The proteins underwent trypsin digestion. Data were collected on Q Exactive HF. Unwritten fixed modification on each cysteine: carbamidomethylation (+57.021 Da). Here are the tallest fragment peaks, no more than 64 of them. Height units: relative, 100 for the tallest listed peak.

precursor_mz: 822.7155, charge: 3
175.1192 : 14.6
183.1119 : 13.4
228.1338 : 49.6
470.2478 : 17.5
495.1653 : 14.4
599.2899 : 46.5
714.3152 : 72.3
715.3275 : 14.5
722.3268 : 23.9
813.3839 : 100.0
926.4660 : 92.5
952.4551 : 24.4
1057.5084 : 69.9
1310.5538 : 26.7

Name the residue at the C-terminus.
R (arginine).

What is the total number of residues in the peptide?
21 amino acid residues.

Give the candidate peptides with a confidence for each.
  KDTDYVVMNDEVMIVDEHTGR: 0.99

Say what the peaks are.
175.1192 = y1 | 470.2478 = y4 | 599.2899 = y5 | 714.3152 = y6 | 722.3268 = b6 | 813.3839 = y7 | 926.4660 = y8 | 952.4551 = b8 | 1057.5084 = y9 | 1310.5538 = b11

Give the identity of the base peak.
At m/z 813.3839: y7, corresponding to the last 7 residues (VDEHTGR), charge 1+.

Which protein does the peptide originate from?
Protein translocase subunit SecA (secA, A0AAJ5V9M0, Microbacterium maritypicum), residues 304 to 324.

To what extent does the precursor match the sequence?
Compared with the calculated m/z (822.7140), the error amounts to +1.8 ppm.

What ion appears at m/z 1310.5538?
Peak m/z 1310.5538 -> b11: the first 11 residues (KDTDYVVMNDE), charge 1+.